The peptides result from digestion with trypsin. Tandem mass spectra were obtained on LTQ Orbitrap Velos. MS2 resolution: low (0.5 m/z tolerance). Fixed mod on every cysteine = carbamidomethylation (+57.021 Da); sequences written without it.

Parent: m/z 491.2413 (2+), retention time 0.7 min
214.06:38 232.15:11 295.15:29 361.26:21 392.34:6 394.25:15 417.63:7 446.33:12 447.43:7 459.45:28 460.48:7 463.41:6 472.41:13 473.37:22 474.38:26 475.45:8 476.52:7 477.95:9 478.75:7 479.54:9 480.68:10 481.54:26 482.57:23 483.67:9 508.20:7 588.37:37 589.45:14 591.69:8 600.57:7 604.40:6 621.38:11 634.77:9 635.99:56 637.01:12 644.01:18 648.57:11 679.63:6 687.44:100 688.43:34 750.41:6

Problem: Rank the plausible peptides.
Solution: FM(ox)VNIEGR
Confidence: 99%

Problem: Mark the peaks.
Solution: 232.15 [y2+], 295.15 [b2+], 361.26 [y3+], 394.25 [b3+], 474.38 [y4+], 475.45 [y4+ 13C], 508.20 [b4+], 588.37 [y5+], 589.45 [y5+ 13C], 604.40 [b5-NH3+], 621.38 [b5+], 687.44 [y6+], 688.43 [y6+ 13C], 750.41 [b6+]